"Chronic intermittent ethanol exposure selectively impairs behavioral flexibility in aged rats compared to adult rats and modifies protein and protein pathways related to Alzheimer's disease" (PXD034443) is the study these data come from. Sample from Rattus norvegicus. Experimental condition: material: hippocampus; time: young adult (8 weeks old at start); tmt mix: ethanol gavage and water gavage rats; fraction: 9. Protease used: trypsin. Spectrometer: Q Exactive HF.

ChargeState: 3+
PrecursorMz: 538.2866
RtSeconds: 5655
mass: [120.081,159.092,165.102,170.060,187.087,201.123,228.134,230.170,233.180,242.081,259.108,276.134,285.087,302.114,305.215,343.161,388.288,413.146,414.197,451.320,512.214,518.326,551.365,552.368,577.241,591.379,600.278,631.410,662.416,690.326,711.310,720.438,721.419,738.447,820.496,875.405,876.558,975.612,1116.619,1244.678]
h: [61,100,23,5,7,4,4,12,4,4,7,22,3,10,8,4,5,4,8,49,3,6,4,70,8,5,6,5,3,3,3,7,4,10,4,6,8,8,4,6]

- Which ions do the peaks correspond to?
  - 451.320: y1+
- 552.368: y2+
- 738.447: y3+
- 276.134: b2+
- 577.241: b4+
- 690.326: b5+
- 875.405: b7+
- 720.438: y3-H2O+
- 721.419: y3-NH3+
- 259.108: b2-NH3+
- 228.134: int(LN)
- 302.114: int(WD)
- 343.161: int(DLN)
- 414.197: int(DLNA)
- 120.081: imm. F
- 159.092: imm. W
- 305.215: whole tag

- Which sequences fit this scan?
  FQWDLNAWTK[TMTpro]
Confidence in the match: secure, 99%
Other candidates: -